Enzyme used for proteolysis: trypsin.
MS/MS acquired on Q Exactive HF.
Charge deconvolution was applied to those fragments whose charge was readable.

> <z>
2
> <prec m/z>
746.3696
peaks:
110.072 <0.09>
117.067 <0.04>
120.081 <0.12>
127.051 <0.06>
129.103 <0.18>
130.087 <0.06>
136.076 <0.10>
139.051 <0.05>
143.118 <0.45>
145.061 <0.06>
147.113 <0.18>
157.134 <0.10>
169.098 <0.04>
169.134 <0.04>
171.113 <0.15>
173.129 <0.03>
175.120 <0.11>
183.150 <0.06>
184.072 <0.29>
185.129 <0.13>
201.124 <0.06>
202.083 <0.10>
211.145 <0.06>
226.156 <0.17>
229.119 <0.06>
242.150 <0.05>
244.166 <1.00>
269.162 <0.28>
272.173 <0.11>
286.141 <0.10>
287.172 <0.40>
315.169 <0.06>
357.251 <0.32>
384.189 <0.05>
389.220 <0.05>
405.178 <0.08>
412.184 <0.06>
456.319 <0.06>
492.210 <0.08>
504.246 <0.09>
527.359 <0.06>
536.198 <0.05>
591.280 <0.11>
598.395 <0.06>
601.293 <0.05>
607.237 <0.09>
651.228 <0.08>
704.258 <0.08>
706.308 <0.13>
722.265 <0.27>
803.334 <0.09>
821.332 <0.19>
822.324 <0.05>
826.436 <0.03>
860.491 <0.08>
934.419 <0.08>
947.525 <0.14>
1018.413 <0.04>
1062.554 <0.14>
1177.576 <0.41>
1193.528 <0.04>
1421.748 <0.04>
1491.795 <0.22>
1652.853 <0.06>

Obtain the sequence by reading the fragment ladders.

From precursor m/z 746.3696 and charge 2+, the neutral mass comes to 1490.725 Da.

y series read C-terminus first; origin at water plus a proton (19.018):
y1 147.113: +128.095 = K
y2 244.166: +97.053 = P
y3 357.251: +113.085 = L/I
y4 456.319: +99.068 = V
y5 527.359: +71.040 = A
y6 598.395: +71.036 = A
y8 860.491: +262.096 = a mass that would fit D + F, or M + M
y9 947.525: +87.034 = S
y10 1062.554: +115.029 = D
y11 1177.576: +115.022 = D
Mass difference, last y ion to MH+: 314.16 = a mass that would fit K + W, or Q + W

The b ions, taken from the N-terminus, build up from a proton (1.007):
b2 145.061: +144.054 = a mass that would fit G + S
b3 202.083: +57.022 = G
b4 315.169: +113.086 = L/I

The steps fix [144.054]GLDDS[262.096]AAVLPK, where a mass stands for residues that they leave open. L = Leu or Ile.

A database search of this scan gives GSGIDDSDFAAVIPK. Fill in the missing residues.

GS accounts for the 144.054 gap (calc. 144.053).
DF accounts for the 262.096 gap (calc. 262.095).
Total: 1490.725 Da calculated, 1490.725 Da from the precursor.

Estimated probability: 99%
Ion assignments: 244.166 (y2), 143.118 (internal-GI-CO), 1177.576 (y11), 287.172 (a4), 357.251 (y3), 184.072 (b3-H2O), 147.113 (y1), 129.103 (y1-H2O), 226.156 (y2-H2O), 171.113 (internal-GI), 1062.554 (y10), 947.525 (y9), 120.081 (Imm-F), 202.083 (b3), 286.141 (internal-GID), 405.178 (internal-DFAA), 860.491 (y8), 598.395 (y6), 315.169 (b4), 412.184 (b5-H2O), 527.359 (y5), 145.061 (b2), 183.150 (internal-IP-CO), 456.319 (y4), 229.119 (internal-ID), 127.051 (b2-H2O), 211.145 (internal-IP), 201.124 (internal-ID-CO), 130.087 (y1-NH3), 389.220 (internal-FAAV), 242.150 (internal-AAV), 1018.413 (b11-H2O), 117.067 (a2)